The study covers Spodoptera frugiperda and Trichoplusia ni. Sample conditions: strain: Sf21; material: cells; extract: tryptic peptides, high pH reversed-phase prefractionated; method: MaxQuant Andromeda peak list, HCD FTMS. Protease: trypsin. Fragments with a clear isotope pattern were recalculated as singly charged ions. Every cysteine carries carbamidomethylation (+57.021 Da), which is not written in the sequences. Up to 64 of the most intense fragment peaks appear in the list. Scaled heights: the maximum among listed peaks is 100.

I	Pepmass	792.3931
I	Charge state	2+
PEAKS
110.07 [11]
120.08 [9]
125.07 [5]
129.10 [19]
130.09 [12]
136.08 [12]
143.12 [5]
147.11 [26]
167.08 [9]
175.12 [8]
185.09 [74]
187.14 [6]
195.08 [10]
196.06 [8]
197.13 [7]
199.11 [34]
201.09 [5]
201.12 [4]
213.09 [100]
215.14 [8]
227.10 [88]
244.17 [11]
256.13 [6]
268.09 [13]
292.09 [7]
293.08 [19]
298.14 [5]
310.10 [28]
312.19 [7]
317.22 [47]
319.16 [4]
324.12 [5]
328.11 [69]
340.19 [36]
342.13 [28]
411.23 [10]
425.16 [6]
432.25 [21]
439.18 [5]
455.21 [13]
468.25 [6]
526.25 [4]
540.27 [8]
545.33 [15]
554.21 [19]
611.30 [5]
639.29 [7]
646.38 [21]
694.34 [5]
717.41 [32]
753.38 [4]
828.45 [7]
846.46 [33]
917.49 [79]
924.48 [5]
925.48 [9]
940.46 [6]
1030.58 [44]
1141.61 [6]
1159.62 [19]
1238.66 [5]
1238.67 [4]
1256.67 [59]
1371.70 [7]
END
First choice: DPDPEIAEATLDGLK
Chance of being right: 99%
Modified residues: none
Intensity explained: 84%
Backbone bonds with an ion: 12 of 14
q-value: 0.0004
Order not shown by the fragments: D1-P2, G13-L14
Fragment assignments:
y1-H2O 129.10
y1-NH3 130.09
y1 147.11
a2 185.09
internal TL-CO 187.14
b2-H2O 195.08
internal TL-H2O 197.13
internal PE-CO 199.11
internal AE 201.09
b2 213.09
internal TL 215.14
internal PE 227.10
b3-H2O 310.10
y3 317.22
internal DPE-H2O 324.12
b3 328.11
internal PEI 340.19
internal DPE 342.13
internal PEIA 411.23
b4 425.16
y4 432.25
internal PDPE 439.18
internal DPEI 455.21
internal PEIAE 540.27
y5 545.33
b5 554.21
internal PEIAEA 611.30
y6 646.38
y7 717.41
y8-H2O 828.45
y8 846.46
y9 917.49
y10 1030.58
y11-H2O 1141.61
y11 1159.62
y12-H2O 1238.66
y12 1256.67
y13 1371.70